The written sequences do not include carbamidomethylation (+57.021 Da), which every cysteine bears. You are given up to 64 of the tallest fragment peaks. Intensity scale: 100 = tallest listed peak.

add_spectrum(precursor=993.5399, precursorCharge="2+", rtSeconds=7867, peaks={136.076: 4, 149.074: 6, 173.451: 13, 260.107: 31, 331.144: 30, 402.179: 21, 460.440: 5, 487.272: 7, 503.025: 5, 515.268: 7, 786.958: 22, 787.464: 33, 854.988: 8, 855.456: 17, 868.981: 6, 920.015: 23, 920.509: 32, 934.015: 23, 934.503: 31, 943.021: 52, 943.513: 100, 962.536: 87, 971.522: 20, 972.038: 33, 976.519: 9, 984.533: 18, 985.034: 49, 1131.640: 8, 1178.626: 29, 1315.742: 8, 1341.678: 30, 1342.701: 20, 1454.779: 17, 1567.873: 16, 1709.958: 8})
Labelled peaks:
ion	m/z
y7	855.456
b2 +MQ	260.107
b3 +A	331.144
b4 +A	402.179
b5 +L	515.268
b10	1131.640
b12 +AI	1315.742
b14^2 +TR	786.958
b16^2 +YM	934.015
y10-NH3	1178.626
y11-NH3	1341.678
y12-NH3	1454.779
y13-NH3	1567.873
y15-NH3	1709.958
y15-H2O^2	854.988
a5	487.272
precursor-H2O^2	984.533
precursor-NH3^2	985.034
imm. Y	136.076
b14^2+i	787.464
Rank 1: MQAALLYALRAITRYMT
Assignment confidence: almost certain
Could also be: none
Molecular formula: C89H148N24O23S2
Share of listed intensity explained: 46%
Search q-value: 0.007
Source protein: Sestrin-2 (SESN2, P58004)
Location: 464-480
Taxon: Homo sapiens
Observed mass: 1985.065 Da
Order not fixed by the main ion series: M1-Q2, L6-R10, A11-I12, T13-R14, Y15-M16

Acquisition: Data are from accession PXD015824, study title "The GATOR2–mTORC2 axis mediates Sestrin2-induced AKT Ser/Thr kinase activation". Taxonomy: Homo sapiens. Cleaved with trypsin. Mass spectrometer: Orbitrap Fusion. Fragmentation method: HCD.